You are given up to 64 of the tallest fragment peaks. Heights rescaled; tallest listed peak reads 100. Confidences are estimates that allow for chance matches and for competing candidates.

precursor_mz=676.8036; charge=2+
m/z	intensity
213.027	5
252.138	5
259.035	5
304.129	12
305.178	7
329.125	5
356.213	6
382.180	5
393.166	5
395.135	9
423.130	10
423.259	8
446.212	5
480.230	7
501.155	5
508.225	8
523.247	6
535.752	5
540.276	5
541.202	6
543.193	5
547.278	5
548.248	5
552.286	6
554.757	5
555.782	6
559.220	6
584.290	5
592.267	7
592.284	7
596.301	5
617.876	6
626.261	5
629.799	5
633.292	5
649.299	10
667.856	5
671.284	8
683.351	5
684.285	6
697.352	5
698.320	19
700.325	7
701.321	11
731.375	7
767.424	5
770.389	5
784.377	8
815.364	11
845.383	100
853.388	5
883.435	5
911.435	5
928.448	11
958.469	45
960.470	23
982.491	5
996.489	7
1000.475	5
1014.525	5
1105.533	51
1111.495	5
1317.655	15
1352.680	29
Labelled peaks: y3 +LYK = 423.259, y5 +DC[Carbamidomethyl] = 698.320, y6 +F = 845.383, y7 +L = 958.469, y8 +F = 1105.533, y9²⁺ +C[Carbamidomethyl] = 633.292, b3 +SC[Carbamidomethyl]F = 395.135, b4 +L = 508.225, internal FDC[Carbamidomethyl] = 423.130
Candidates, best first:
#1 SC[Carbamidomethyl]FLFDC[Carbamidomethyl]LYK - 99%
Theoretical neutral mass: 1351.5941 Da
Share of listed intensity explained: 40%

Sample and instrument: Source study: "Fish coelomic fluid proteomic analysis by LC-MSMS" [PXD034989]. Digestion: trypsin. The instrument was timsTOF Pro.